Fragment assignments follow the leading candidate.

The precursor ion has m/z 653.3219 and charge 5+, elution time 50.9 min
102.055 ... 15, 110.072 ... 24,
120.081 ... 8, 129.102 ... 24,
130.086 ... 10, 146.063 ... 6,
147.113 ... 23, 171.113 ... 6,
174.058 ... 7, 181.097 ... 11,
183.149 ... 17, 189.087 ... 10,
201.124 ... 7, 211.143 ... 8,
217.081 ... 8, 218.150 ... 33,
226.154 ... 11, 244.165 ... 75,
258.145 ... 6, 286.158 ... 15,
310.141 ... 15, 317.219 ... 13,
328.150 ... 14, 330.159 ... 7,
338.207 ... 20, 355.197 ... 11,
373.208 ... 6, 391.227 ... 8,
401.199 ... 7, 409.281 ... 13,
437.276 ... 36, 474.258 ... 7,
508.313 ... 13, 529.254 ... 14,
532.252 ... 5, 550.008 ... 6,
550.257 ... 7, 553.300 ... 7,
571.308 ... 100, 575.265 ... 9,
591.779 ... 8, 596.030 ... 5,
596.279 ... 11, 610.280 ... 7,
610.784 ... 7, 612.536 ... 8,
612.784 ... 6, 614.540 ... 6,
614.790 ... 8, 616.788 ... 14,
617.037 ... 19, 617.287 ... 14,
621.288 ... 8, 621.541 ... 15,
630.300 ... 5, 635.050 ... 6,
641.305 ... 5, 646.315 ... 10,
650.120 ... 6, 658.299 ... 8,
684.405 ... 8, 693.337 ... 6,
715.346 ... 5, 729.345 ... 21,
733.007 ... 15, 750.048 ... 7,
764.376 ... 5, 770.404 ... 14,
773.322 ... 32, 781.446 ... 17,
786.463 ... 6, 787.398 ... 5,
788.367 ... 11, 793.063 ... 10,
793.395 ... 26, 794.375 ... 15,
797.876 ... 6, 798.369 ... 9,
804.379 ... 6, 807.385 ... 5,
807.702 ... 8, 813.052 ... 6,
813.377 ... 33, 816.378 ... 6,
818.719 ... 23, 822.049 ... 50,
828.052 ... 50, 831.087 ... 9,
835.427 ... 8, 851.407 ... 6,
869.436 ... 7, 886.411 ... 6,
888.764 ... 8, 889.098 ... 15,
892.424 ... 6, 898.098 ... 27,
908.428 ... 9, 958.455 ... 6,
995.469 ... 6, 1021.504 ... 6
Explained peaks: y1 +K 147.113 | y2 +P 244.165 | y3 +E 373.208 | y4 +T 474.258 | y5 +P 571.308 | y5++ 286.158 | y7 +PL 781.446 | y7++ 391.227 | y14++ 770.404 | y20+++ 750.048 | y21+++ +E 793.063 | b1 +(ac)-M 174.058 | b2 +R 330.159 | b3 +A 401.199 | b4 +Q 529.254 | b5 +E 658.299 | b6 +D 773.322 | b7 +L 886.411 | b10++ +EGR 614.790 | b12++ +TQ 729.345 | b13++ +H 797.876 | b13+++ 532.252 | b14+++ +E 575.265 | b18+++ 733.007 | b20+++ +PS 794.375 | b21+++ +T 828.052 | b23+++ +PL 898.098 | y1-H2O 129.102 | y1-NH3 130.086 | y2-H2O 226.154 | y3-H2O 355.197 | y5-H2O 553.300 | a1 146.063 | a5 630.300 | int PL-CO 183.149 | int ST 189.087 | int PL 211.143 | int PTE-H2O 310.141 | int PTE 328.150 | E immonium 102.055 | H immonium 110.072 | y21+++ 13C 793.395
Sequence: (ac)-MRAQEDLEGRTQHETTRDPSTPLPTEPK
Confidence: 99%
Mass error: +1.4 ppm; Observed mass: 3261.573 Da

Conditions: Species of origin: Homo sapiens. Sample details: method: Q Exactive, LC-MS/MS. Proteolysis: trypsin. Fragmentation was carried out by HCD.